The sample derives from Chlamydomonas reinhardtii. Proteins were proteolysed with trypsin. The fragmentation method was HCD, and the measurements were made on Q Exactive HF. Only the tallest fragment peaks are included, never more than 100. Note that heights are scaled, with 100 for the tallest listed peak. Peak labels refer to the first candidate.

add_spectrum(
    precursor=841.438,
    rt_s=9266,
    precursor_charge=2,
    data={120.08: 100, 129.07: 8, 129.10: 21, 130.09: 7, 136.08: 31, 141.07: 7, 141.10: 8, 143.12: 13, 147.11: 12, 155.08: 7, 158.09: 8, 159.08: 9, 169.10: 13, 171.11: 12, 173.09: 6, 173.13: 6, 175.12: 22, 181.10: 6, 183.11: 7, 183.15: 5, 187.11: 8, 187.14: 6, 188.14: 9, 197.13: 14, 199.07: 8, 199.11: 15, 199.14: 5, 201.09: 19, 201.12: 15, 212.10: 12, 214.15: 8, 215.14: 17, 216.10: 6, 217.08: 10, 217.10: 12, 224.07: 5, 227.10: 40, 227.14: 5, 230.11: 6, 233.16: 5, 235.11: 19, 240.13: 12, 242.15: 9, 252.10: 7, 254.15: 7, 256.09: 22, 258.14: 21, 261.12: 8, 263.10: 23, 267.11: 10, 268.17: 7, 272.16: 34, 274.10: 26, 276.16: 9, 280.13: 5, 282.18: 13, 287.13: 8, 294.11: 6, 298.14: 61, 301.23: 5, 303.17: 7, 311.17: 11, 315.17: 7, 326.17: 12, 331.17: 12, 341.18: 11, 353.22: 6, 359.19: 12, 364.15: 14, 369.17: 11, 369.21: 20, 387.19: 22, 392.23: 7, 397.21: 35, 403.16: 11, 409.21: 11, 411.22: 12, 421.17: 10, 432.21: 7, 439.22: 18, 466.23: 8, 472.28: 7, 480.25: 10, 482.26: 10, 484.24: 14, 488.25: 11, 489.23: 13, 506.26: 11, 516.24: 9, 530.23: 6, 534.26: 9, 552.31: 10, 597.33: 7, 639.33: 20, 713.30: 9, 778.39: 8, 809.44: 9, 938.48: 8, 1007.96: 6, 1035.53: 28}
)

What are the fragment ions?
147.11 is y1 | 276.16 is y2 | 439.22 is y3 | 552.31 is y4 | 639.33 is y5 | 809.44 is y7 | 938.48 is y8 | 1035.53 is y9 | 263.10 is b2 | 364.15 is b3 | 421.17 is b4 | 534.26 is b5 | 129.10 is y1-H2O | 130.09 is y1-NH3 | 258.14 is y2-H2O | 403.16 is b4-H2O | 516.24 is b5-H2O | 235.11 is a2 | 506.26 is a5 | 254.15 is TGL-H2O internal | 256.09 is DTG-H2O internal | 272.16 is TGL internal | 274.10 is DTG internal | 280.13 is PEA-H2O internal | 298.14 is PEA internal | 387.19 is DTGL internal | 397.21 is PEAV internal | 411.22 is IPEA internal | 484.24 is PEAVS internal | 597.33 is PEAVSL internal | 120.08 is imm(F) | 136.08 is imm(Y)

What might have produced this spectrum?
FDTGLIPEAVSLYEK (secure)

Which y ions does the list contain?
y1, y2, y3, y4, y5, y7, y8 and y9.

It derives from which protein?
Intraflagellar transport protein component IFT52 (Q944U2), residues 307 to 321; the same sequence is also encoded elsewhere (other genes: 1).

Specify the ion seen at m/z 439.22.
The peak at m/z 439.22 is the ion y3, which here means the last 3 residues (YEK), charge 1+.